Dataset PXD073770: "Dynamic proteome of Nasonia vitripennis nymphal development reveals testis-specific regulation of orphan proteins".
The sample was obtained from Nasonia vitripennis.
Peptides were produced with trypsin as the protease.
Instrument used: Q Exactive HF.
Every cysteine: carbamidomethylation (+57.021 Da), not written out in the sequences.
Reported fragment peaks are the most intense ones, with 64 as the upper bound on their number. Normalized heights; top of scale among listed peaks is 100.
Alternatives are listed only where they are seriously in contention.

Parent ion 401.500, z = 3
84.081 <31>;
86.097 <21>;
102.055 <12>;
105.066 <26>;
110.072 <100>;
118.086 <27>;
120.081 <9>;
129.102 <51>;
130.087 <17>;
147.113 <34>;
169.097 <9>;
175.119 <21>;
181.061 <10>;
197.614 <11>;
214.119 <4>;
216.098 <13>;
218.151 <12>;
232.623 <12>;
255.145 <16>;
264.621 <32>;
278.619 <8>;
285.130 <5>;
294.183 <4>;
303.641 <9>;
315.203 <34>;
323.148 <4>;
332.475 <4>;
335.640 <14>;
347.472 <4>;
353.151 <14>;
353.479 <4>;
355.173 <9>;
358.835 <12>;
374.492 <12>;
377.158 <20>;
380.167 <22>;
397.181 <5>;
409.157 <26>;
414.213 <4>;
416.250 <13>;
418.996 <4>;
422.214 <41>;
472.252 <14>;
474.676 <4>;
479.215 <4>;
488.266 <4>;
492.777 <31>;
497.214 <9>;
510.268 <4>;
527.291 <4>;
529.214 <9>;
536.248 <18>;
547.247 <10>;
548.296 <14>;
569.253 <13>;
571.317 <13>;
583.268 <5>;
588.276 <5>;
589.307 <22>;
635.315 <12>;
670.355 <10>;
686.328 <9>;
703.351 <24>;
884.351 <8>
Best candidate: M[Oxidation]RDHNM[Oxidation]MHV
Conf.: fairly high
Other possibilities: M[Oxidation]RDHNMM[Oxidation]HV [very low]
Mods: oxidation on M1 and oxidation on M6
Formula: C46H75N17O15S3
Theoretical neutral mass: 1201.4791 Da
Backbone bonds with an ion: 5 of 8
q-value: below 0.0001
Source protein: Uncharacterized protein (A0A7M7TCF4)
Position in protein: 774-782
Species: Nasonia vitripennis
Peaks accounted for, taking the likeliest candidate: Imm-H = 110.072; y1 = 118.086; y2 = 255.145; b4++ = 278.619; b5++ = 335.640; b3-CH4SO = 355.173; prec-CH4SO+++ = 380.167; b6++ = 409.157; b7++ = 474.676; y5-CH4SO = 583.268; b7-CH4SO = 884.351